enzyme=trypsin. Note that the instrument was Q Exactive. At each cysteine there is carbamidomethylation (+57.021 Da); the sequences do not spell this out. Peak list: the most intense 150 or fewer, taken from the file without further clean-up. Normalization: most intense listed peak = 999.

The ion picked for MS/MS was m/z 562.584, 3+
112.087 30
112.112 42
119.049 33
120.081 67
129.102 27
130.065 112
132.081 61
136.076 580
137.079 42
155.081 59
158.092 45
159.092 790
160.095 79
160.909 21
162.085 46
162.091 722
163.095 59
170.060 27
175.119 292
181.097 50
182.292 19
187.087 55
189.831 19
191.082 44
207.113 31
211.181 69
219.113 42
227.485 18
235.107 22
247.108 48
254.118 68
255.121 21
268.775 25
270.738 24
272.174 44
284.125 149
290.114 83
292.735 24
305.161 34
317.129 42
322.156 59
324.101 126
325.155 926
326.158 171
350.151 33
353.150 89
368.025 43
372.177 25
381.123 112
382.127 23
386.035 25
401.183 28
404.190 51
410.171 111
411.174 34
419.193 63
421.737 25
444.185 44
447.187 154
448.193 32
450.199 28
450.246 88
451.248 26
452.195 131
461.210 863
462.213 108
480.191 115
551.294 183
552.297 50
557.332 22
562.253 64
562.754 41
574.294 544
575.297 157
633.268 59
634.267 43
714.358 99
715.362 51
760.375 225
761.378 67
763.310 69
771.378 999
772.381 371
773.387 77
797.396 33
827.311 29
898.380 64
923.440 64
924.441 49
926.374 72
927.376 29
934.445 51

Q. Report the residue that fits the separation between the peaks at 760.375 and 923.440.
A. The observed gap, 163.065, agrees with the residue mass of tyrosine (Y), 163.063.

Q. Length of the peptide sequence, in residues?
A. 14 amino acid residues.

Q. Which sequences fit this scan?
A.
- YCGVPGEYWLGNDR - 99%

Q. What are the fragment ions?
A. 461.210 y4, 159.092 imm. W, 136.076 imm. Y, 574.294 y5, 175.119 y1, 760.375 y6, 575.297 y5 isotope, 447.187 PGEY internal, 284.125 PGE internal, 452.195 a4, 324.101 b2, 480.191 b4, 381.123 b3, 462.213 y4 isotope, 160.095 imm. W isotope, 926.374 b8, 763.310 b7, 761.378 y6 isotope, 898.380 a8, 923.440 y7, 322.156 YW-CO internal, 633.268 PGEYW internal, 155.081 PG internal, 404.190 y3, 924.441 y7 isotope, 158.092 y1-NH3, 444.185 y4-NH3, 634.267 PGEYW internal isotope, 137.079 imm. Y isotope, 317.129 CGV internal, 350.151 YW internal, 448.193 PGEY internal isotope, 112.087 imm. R-NH3, 927.376 b8 isotope, 372.177 y6-NH3 2+, 382.127 b3 isotope

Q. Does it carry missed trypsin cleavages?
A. No missed sites.

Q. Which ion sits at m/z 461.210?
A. The ion y4 gives the peak at m/z 461.210; it corresponds to the last 4 residues (GNDR), charge 1+.

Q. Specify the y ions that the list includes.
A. y1, y3, y4, y5, y6 and y7.